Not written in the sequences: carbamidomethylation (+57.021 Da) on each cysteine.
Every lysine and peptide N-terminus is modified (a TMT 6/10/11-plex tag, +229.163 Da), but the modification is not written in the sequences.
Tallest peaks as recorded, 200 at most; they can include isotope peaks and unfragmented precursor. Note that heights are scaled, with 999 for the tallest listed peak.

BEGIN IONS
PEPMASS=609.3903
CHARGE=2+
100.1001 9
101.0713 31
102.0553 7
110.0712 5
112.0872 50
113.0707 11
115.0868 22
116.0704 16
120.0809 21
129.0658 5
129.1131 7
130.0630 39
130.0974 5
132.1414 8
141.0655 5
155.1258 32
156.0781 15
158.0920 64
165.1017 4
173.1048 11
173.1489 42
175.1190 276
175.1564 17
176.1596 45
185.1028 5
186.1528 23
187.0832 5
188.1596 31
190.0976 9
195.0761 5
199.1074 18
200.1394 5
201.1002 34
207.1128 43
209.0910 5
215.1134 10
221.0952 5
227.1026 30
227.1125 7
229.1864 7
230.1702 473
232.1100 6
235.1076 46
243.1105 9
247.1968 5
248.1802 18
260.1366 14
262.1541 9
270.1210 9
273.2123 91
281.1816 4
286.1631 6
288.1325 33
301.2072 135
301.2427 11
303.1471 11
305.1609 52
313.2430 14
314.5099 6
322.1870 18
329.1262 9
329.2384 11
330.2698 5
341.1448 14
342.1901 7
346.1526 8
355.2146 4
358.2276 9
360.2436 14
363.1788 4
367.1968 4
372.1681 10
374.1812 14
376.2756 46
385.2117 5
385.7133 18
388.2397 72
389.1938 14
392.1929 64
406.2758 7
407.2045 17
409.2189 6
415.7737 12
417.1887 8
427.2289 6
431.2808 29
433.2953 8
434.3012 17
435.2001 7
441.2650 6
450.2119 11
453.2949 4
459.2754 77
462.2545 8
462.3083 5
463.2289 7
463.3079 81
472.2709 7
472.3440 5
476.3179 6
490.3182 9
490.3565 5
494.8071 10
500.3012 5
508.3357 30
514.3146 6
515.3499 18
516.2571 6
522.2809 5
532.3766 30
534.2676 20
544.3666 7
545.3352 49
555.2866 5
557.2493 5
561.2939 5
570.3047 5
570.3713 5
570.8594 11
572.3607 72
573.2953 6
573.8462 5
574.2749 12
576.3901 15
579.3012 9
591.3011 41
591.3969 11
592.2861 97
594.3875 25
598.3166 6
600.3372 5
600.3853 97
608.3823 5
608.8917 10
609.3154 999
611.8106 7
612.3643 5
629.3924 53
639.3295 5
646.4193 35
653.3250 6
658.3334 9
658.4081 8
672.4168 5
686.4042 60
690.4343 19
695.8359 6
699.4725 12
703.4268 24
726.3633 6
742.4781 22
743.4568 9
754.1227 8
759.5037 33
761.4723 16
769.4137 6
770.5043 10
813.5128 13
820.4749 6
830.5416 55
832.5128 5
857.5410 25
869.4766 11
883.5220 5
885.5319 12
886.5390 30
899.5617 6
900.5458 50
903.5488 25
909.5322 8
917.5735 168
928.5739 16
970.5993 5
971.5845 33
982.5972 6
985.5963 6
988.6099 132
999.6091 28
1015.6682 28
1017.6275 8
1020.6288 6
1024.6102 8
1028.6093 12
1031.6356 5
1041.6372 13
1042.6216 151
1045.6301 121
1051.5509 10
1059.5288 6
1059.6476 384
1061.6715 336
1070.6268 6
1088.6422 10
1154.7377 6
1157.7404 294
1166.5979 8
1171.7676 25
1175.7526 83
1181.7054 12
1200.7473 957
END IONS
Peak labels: 112.0872 immonium R-NH3, 129.1131 immonium R, 158.0920 y1-NH3, 175.1190 y1, 230.1702 tag ion, 273.2123 a1, 301.2072 b1, 360.2436 a2, 388.2397 b2, 415.7737 y5^2, 431.2808 a3, 441.2650 b3-H2O, 459.2754 b3, 515.3499 y2-NH3, 532.3766 y2, 544.3666 a4, 572.3607 b4, 600.3853 parent-H2O^2, 629.3924 y3-NH3, 646.4193 y3, 658.4081 a5, 686.4042 b5, 742.4781 y4-NH3, 759.5037 y4, 813.5128 y5-NH3, 830.5416 y5, 899.5617 y6-H2O, 900.5458 y6-NH3, 917.5735 y6
Candidates, best first: {"ASAINKR": "99%"}
Modified residues: only the fixed ones
Molecular formula: C47[13C]8H98N14[15N]2O14
Monoisotopic mass: 1216.7658 Da
Precursor mass error: +0.2 ppm
Matched intensity: 26%
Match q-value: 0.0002
Species: Staphylococcus aureus
Measured neutral mass: 1216.766 Da

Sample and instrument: Taxon: Staphylococcus aureus. Two-dimensional thermal proteome profiling (temperature and ticagrelor concentration) was used to find proteins whose stability or abundance changes when Staphylococcus aureus lysate or live cells are exposed to the antiplatelet drug ticagrelor. This was part of a study of drug combinations in Gram-positive bacteria, where ticagrelor synergised with cationic antibiotics. Experimental condition: tmt mix: ticagrelor doses and temperatures (2D thermal proteome profiling). The protease here was trypsin. Acquisition was done on Q Exactive.